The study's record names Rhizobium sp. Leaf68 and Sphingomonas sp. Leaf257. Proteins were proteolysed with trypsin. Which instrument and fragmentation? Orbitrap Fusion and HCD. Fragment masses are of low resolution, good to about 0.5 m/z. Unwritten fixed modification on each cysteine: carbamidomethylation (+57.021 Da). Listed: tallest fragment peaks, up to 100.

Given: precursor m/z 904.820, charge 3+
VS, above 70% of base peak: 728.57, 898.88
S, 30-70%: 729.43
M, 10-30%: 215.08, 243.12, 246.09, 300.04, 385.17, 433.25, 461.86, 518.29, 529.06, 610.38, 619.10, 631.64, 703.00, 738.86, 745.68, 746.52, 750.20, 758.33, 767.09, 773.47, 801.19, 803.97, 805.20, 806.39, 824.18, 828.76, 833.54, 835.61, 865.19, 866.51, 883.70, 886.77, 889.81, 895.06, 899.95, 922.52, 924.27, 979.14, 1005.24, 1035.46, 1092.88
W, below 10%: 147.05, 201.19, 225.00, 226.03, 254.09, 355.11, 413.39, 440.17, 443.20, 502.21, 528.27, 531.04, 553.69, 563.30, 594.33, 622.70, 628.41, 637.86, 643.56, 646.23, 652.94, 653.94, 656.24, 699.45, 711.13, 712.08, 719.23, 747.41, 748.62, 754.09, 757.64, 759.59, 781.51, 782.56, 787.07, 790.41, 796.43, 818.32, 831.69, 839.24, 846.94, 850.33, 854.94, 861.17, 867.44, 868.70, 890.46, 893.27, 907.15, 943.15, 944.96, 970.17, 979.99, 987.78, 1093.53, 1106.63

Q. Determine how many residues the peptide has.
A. The peptide has 28 residues.

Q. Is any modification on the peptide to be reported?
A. No reportable modification.

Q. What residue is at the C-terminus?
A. Residue: arginine (R).

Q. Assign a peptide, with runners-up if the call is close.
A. ELGLDPEKVNVNGGAIALGHPIGASGAR
Assignment confidence: 99%

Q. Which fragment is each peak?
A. 215.08: a(2); 243.12: b(2); 246.09: y(2); 300.04: b(3); 413.39: b(4); 443.20: y(5)-H2O; 518.29: y(6); 528.27: b(5); 703.00: y(16)^2 or b(14)-H2O^2; 728.57: y(8); 729.43: y(8) M+1; 803.97: b(16)^2; 866.51: y(19)^2; 898.88: p-H2O^3; 922.52: y(10); 1035.46: y(11); 1106.63: y(12)

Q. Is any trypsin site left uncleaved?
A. 1, namely after K8.

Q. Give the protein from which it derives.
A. Acetyl-CoA C-acetyltransferase (N4G62_02455, A0ABU5LLS4, Sphingomonas sanguinis), residues 328 to 355.